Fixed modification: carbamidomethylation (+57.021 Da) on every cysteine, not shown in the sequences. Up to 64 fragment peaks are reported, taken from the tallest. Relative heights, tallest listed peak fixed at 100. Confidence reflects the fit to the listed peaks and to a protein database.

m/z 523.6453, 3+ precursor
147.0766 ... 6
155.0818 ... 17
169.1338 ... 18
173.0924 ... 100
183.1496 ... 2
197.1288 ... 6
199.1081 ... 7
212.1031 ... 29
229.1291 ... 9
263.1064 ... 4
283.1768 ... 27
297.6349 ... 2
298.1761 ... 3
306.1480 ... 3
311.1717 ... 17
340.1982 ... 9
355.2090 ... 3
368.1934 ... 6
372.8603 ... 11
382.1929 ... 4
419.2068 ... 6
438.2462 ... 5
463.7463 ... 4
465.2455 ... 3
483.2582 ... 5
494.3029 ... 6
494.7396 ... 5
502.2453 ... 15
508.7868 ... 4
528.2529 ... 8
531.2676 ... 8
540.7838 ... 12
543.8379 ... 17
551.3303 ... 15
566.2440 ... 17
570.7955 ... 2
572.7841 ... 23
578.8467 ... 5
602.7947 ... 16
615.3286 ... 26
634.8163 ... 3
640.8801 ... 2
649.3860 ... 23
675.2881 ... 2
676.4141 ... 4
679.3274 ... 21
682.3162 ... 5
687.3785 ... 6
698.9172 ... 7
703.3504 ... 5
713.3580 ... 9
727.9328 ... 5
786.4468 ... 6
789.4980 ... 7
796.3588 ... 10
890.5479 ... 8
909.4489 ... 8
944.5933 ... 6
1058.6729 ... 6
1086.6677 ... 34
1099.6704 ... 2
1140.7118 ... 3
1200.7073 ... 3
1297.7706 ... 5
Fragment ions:
m/z 173.09: y2
m/z 483.26: y6
m/z 438.25: y14+++
m/z 676.41: b6
m/z 789.50: b7
m/z 890.55: b8
m/z 494.30: b9++
m/z 1086.67: b10
m/z 543.84: b10++
m/z 1297.77: b13
m/z 649.39: b13++
m/z 698.92: b14++
m/z 155.08: y2-H2O
m/z 311.17: y4-H2O
m/z 1058.67: a10
m/z 212.10: int(PGG)
m/z 298.18: int(TPV)
m/z 368.19: int(PGGVG)
Suggested sequence: KKKAGYITPVPGGVGP (highly likely, 90%)
Mods: none | Chemical formula: C73H121N19O19 | Error: +3.5 ppm | Backbone bonds with an ion: 8 of 15 | Species: Mus musculus | Neutral mass: 1567.914 Da | Residues whose order the peaks leave open: K3-Y6, P11-G13, G15-P16

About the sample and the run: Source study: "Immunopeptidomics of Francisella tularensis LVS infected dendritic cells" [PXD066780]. Which protease was used? None; the peptides were measured undigested. Instrument used: Q Exactive.